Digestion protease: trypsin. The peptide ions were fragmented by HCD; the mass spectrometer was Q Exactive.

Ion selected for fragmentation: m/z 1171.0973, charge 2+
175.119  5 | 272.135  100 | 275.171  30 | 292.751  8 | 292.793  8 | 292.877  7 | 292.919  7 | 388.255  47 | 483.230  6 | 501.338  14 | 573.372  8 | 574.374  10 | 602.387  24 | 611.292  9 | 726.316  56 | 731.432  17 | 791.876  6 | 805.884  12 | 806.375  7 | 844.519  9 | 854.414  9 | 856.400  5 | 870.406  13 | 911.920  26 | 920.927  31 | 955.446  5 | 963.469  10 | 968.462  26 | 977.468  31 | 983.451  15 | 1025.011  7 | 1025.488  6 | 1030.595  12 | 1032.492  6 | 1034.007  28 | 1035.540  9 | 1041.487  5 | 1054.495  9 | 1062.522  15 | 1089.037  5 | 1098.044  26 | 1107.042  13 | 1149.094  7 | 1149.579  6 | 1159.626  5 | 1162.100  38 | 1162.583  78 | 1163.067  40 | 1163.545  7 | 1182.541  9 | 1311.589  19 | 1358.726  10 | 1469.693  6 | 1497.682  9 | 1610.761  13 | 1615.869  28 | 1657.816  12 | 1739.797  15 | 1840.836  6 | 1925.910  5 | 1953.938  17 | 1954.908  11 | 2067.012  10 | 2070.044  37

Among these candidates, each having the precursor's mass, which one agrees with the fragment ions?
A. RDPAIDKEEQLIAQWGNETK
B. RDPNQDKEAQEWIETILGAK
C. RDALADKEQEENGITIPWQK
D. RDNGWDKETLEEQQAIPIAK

Answer: B

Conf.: 0.99
Fragment ions:
- b_2, 272.135
- prec-NH3^2, 1162.583
- b_6, 726.316
- y_4, 388.255
- prec-H2O^2, 1162.100
- y_18, 2070.044
- b_15^2, 920.927
- b_16^2, 977.468
- y_3, 275.171
- y_14, 1615.869
- b_17^2, 1034.007
- b_19^2, 1098.044
- b_16-H2O^2, 968.462
- b_15-H2O^2, 911.920
- y_6, 602.387
- b_11, 1311.589
- y_7, 731.432
- b_16, 1953.938
- b_8, 983.451
- b_14, 1739.797
- b_18^2, 1062.522
- y_5, 501.338
- b_13, 1610.761
- b_14^2, 870.406
- b_13^2, 805.884
- y_9, 1030.595
- b_17, 2067.012
- y_12, 1358.726
- y_8, 844.519
- b_9, 1054.495
- b_7, 854.414
- b_10, 1182.541
- b_12, 1497.682
- b_5, 611.292
- y_18^2, 1035.540
- b_17-H2O^2, 1025.011
- b_17-NH3^2, 1025.488
- b_15, 1840.836
- b_4, 483.230
- b_19-H2O^2, 1089.037
- y_10, 1159.626